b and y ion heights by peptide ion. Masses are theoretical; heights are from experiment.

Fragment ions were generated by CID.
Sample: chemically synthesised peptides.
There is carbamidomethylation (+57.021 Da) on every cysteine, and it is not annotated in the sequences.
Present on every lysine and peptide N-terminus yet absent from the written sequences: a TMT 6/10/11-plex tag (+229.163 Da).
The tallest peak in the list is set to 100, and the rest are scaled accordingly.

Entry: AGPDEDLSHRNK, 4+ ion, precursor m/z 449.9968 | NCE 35
245.6630 = 1 y2²⁺
261.8311 = 5 y4³⁺
290.8418 = 8 y5³⁺
301.2073 = 8 b1
323.7135 = 14 y3²⁺
328.5364 = 24 y6³⁺
358.2288 = 44 b2
366.8788 = 30 y7³⁺
376.2757 = 6 y1
392.2430 = 14 y4²⁺
409.8929 = 34 y8³⁺
435.7590 = 100 y5²⁺
436.5562 = 54 b10³⁺
455.2816 = 2 b3
474.5706 = 11 b11³⁺
480.5862 = 14 y10³⁺
490.3187 = 8 y2
492.3010 = 66 y6²⁺
499.5934 = 8 y11³⁺
549.8145 = 90 y7²⁺
570.3085 = 59 b4
576.2802 = 2 b9²⁺
614.3358 = 34 y8²⁺
654.3307 = 2 b10²⁺
671.8492 = 15 y9²⁺
699.3511 = 14 b5
814.3781 = 24 b6

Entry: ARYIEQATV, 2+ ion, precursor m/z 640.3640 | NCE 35
219.1339 = 4 y2
301.2073 = 2 b1
367.2315 = 3 b4²⁺
418.2296 = 10 y4
431.7528 = 34 b5²⁺
457.3084 = 2 b2
495.7821 = 54 b6²⁺
531.3007 = 65 b7²⁺
581.8245 = 100 b8²⁺
620.3718 = 3 b3
733.4558 = 6 b4
862.4984 = 13 b5
979.5208 = 2 y8
990.5570 = 10 b6
1061.5941 = 15 b7
1162.6418 = 2 b8

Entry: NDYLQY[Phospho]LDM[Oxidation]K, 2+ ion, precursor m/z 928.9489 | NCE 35
344.2131 = 6 b1
376.2757 = 20 y1
459.2401 = 100 b2
523.3112 = 44 y2
622.3034 = 20 b3
638.3381 = 5 y3
699.8325 = 3 y8²⁺
735.3875 = 23 b4
751.4221 = 7 y4
757.3460 = 4 y9²⁺
863.4460 = 22 b5
994.4518 = 9 y5
1106.4757 = 14 b6
1122.5104 = 2 y6
1219.5598 = 10 b7
1235.5945 = 11 y7
1334.5867 = 93 b8
1398.6577 = 34 y8
1481.6221 = 6 b9
1513.6847 = 4 y9

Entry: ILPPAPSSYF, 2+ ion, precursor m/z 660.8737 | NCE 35
329.1496 = 4 y2
343.2543 = 5 b1
416.1816 = 1 y3
456.3383 = 46 b2
553.3911 = 1 b3
600.2664 = 78 y5
721.4810 = 100 b5
865.4091 = 46 y8
905.5658 = 4 b7
978.4931 = 5 y9
992.5978 = 8 b8
1155.6611 = 1 b9